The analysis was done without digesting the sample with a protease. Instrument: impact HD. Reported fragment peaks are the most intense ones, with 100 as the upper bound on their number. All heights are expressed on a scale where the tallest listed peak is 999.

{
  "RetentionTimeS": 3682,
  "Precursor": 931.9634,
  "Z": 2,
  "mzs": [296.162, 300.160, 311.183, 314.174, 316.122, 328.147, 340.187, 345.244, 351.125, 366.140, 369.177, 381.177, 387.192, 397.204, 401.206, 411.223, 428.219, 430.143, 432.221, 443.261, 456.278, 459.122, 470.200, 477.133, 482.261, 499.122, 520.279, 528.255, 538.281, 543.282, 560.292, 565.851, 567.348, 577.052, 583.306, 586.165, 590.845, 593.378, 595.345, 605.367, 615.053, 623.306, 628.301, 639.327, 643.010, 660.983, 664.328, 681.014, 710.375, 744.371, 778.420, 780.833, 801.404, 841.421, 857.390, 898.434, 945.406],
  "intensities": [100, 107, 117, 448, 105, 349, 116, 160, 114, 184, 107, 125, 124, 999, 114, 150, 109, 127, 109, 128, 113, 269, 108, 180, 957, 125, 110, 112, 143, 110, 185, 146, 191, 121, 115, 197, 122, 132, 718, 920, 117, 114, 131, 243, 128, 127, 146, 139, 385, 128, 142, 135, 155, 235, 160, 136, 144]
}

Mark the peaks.
y3+ = 345.244; y5+ = 605.367; b3+ = 314.174; b4+ = 411.223; b5+ = 482.261; b6+ = 595.345; b7+ = 710.375; b8+ = 841.421; b9+ = 898.434; b3-H2O+ = 296.162; a6+ = 567.348; int(ELP) = 340.187

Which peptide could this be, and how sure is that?
AELPALDMGGTSDPYVKV
Chance of being right: 99%

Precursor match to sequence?
m/z calculated: 931.9639. Resulting error: -0.5 ppm.

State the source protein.
Synaptotagmin (Cadr_000023010, A0A5N4CJF3), residues 161 to 178 (shared; other genes: 1).